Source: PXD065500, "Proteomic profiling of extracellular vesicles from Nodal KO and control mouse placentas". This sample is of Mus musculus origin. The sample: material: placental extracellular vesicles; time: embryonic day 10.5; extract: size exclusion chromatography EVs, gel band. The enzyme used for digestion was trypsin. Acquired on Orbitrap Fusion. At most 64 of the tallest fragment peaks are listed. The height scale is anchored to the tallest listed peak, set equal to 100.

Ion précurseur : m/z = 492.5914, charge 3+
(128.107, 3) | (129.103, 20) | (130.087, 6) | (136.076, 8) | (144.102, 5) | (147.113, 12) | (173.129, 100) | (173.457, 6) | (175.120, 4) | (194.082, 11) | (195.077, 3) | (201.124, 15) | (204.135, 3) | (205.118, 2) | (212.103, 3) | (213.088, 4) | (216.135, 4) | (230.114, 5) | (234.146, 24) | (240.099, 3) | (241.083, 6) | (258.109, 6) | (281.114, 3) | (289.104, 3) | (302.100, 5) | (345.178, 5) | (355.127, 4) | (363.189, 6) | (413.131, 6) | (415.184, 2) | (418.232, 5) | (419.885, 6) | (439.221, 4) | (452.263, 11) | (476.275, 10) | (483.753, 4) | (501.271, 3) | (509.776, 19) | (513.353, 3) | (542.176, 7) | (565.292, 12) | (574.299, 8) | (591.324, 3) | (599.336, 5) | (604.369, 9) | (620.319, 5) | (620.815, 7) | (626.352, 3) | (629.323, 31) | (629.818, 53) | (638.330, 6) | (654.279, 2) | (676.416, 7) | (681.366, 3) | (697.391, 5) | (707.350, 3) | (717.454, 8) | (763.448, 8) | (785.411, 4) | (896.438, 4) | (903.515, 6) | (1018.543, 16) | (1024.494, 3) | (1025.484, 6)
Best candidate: SIQEN[Deamidated]GELKIESK
Confidence: 99%
Close rivals: -
PTMs: deamidation on N5 | Chemical formula: C62H106N16O25 | Monoisotopic mass: 1474.7515 Da | Precursor mass error: +0.6 ppm | Share of listed intensity explained: 70% | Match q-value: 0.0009 | From protein: UDP-glucuronic acid decarboxylase 1 (Uxs1, Q91XL3) | Location: 42-54 | Measured neutral mass: 1474.752 Da | Stretches of unproven order: S1-I2, G6-E7
Fragment annotation:
y1: 147.113
y2: 234.146
y3: 363.189
y4: 476.275
y5: 604.369
y6: 717.454
y8: 903.515
y8²⁺: 452.263
y9: 1018.543
y9²⁺: 509.776
y10²⁺: 574.299
y11²⁺: 638.330
b2: 201.124
y1-H2O: 129.103
y1-NH3: 130.087
y2-H2O: 216.135
y3-H2O: 345.178
y10-H2O²⁺: 565.292
y11-H2O²⁺: 629.323
y11-NH3²⁺: 629.818
a2: 173.129
QE-CO internal: 230.114
QE-H2O internal: 240.099
QE internal: 258.109
EN[Deamidated]G internal: 302.100
N[Deamidated]GEL internal: 415.184